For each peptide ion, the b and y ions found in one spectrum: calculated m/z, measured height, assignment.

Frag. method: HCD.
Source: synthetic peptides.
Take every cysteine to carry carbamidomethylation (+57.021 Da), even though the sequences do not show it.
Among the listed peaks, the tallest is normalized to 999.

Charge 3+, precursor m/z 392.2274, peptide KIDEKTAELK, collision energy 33
147.113 <999> (y_1)
242.186 <166> (b_2)
260.197 <866> (y_2)
357.213 <166> (b_3)
389.239 <166> (y_3)
393.721 <33> (b_7++)
409.735 <67> (y_7++)
460.277 <566> (y_4)
467.248 <200> (y_8++)
486.256 <200> (b_4)
561.324 <766> (y_5)
614.351 <100> (b_5)
689.419 <166> (y_6)
818.462 <67> (y_7)
915.478 <67> (b_8)
933.489 <166> (y_8)

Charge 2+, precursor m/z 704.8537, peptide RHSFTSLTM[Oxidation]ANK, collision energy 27
147.113 <500> (y_1)
261.156 <999> (y_2)
332.193 <624> (y_3)
479.228 <500> (y_4)
528.268 <250> (b_4)
539.261 <375> (b_9++)
574.779 <250> (b_10++)
580.276 <250> (y_5)
629.315 <250> (b_5)
631.801 <375> (b_11++)
829.432 <874> (b_7)
930.479 <500> (b_8)
1077.515 <500> (b_9)
1148.552 <624> (b_10)
1252.599 <500> (y_11)
1262.595 <250> (b_11)

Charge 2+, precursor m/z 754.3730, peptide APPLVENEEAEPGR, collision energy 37
169.097 <410> (b_2)
175.119 <120> (y_1)
232.140 <20> (y_2)
266.150 <220> (b_3)
329.193 <769> (y_3)
458.236 <60> (y_4)
478.302 <60> (b_5)
529.273 <210> (y_5)
607.345 <20> (b_6)
658.315 <190> (y_6)
670.328 <80> (y_12++)
718.854 <330> (y_13++)
787.358 <100> (y_7)
901.401 <310> (y_8)
979.473 <10> (b_9)
1030.444 <490> (y_9)
1129.512 <430> (y_10)
1242.596 <190> (y_11)
1339.649 <999> (y_12)

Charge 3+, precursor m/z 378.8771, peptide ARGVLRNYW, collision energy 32
205.097 <200> (y_1)
228.146 <70> (b_2)
285.167 <60> (b_3)
327.214 <599> (b_6++)
384.235 <999> (b_4)
465.767 <110> (b_8++)
497.319 <150> (b_5)
638.305 <30> (y_4)
767.464 <30> (b_7)

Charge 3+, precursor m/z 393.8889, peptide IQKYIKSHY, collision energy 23
182.081 <243> (y_1)
242.150 <200> (b_2)
319.140 <43> (y_2)
405.711 <86> (y_6++)
406.172 <114> (y_3)
469.758 <628> (y_7++)
499.793 <342> (b_8++)
533.308 <114> (b_4)
533.788 <999> (y_8++)
647.351 <71> (y_5)
810.414 <185> (y_6)

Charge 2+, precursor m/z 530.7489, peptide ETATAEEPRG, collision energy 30
231.098 <130> (b_2)
232.140 <40> (y_2)
302.135 <60> (b_3)
329.193 <539> (y_3)
380.185 <50> (y_7++)
403.182 <30> (b_4)
458.236 <380> (y_4)
587.278 <889> (y_5)
658.315 <999> (y_6)
759.363 <609> (y_7)
830.400 <569> (y_8)

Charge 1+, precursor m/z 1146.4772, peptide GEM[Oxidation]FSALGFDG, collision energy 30
187.071 <90> (b_2)
191.066 <110> (y_2)
334.107 <999> (b_3)
338.135 <130> (y_3)
395.156 <90> (y_4)
481.175 <250> (b_4)
508.240 <220> (y_5)
568.207 <130> (b_5)
579.277 <100> (y_6)
639.244 <320> (b_6)
752.328 <170> (b_7)
809.350 <230> (b_8)
956.418 <50> (b_9)

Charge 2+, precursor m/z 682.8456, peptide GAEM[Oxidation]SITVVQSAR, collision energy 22
129.066 <30> (b_2)
175.119 <30> (y_1)
246.156 <40> (y_2)
258.108 <60> (b_3)
333.188 <180> (y_3)
405.144 <140> (b_4)
461.247 <240> (y_4)
492.176 <100> (b_5)
554.295 <150> (y_10++)
560.315 <410> (y_5)
605.260 <240> (b_6)
618.816 <190> (y_11++)
654.335 <20> (y_12++)
659.383 <230> (y_6)
706.308 <90> (b_7)
760.431 <999> (y_7)
805.376 <100> (b_8)
873.515 <210> (y_8)
904.444 <80> (b_9)
960.547 <300> (y_9)
1032.503 <50> (b_10)
1107.583 <70> (y_10)
1119.535 <20> (b_11)

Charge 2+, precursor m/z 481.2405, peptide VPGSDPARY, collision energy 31
197.128 <50> (b_2)
253.640 <20> (y_4++)
409.219 <20> (y_3)
431.706 <999> (y_8++)
456.209 <20> (b_5)
506.272 <799> (y_4)
621.299 <60> (y_5)
708.331 <160> (y_6)
765.353 <669> (y_7)
862.405 <180> (y_8)

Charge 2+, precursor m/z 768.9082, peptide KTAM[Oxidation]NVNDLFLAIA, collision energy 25
203.139 <170> (y_2)
274.176 <50> (y_3)
387.260 <40> (y_4)
445.705 <10> (b_8++)
448.222 <20> (b_4)
502.247 <100> (b_9++)
534.329 <10> (y_5)
575.782 <480> (b_10++)
632.324 <729> (b_11++)
661.334 <40> (b_6)
667.842 <999> (b_12++)
724.384 <130> (b_13++)
775.377 <10> (b_7)
890.404 <20> (b_8)
1003.488 <110> (b_9)
1150.556 <180> (b_10)
1263.640 <70> (b_11)
1334.677 <130> (b_12)

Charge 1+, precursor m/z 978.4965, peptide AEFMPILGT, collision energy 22
290.171 <20> (y_3)
348.155 <120> (b_3)
479.196 <120> (b_4)
500.308 <999> (y_5)
576.249 <90> (b_5)
631.348 <110> (y_6)
689.333 <310> (b_6)
778.417 <40> (y_7)
802.417 <699> (b_7)
859.438 <260> (b_8)

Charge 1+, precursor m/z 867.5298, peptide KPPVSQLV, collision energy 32
226.155 <150> (b_2)
323.208 <10> (b_3)
422.276 <120> (b_4)
446.261 <20> (y_4)
637.367 <110> (b_6)
642.382 <170> (y_6)
739.435 <999> (y_7)
750.451 <250> (b_7)